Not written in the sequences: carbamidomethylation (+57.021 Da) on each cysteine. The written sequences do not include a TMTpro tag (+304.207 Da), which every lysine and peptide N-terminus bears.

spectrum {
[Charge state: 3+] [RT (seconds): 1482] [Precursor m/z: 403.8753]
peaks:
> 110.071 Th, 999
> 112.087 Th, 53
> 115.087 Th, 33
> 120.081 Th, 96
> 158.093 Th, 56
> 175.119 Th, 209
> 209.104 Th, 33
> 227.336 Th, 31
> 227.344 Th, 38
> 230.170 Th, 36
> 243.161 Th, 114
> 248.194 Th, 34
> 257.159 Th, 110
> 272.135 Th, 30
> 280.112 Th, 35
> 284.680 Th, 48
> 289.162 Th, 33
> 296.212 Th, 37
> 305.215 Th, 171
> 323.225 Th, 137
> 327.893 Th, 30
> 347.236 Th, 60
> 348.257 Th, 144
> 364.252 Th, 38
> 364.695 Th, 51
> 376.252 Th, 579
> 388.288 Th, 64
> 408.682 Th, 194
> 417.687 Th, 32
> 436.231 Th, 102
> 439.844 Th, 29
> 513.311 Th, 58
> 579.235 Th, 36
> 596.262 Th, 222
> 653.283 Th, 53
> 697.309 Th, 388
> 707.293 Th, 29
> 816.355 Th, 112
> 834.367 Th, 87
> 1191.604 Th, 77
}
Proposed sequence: AHTCFNR - firm, 99%
Mods: only the fixed ones
Error: -0.4 ppm
Bond coverage: 6 of 6
Matched peaks: y1+ 175.119, y2+ 289.162, y3+ 436.231, y4+ 596.262, y5+ 697.309, y6+ 834.367, y6++ 417.687, b1+ 376.252, b2+ 513.311, b2++ 257.159, y1-NH3+ 158.093, y2-NH3+ 272.135, y4-NH3+ 579.235, y6-H2O+ 816.355, y6-H2O++ 408.682, a1+ 348.257, imm H 110.071, imm R-NH3 112.087, imm F 120.081, cleaved tag 305.215

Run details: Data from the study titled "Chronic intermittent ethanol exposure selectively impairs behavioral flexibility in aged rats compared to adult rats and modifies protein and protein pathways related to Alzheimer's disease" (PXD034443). The sample analysed here came from Rattus norvegicus. Experimental condition: material: hippocampus; time: young adult (8 weeks old at start); tmt mix: ethanol gavage and water gavage rats; fraction: 1. Protein digestion was performed with trypsin. Instrument of acquisition: Q Exactive HF.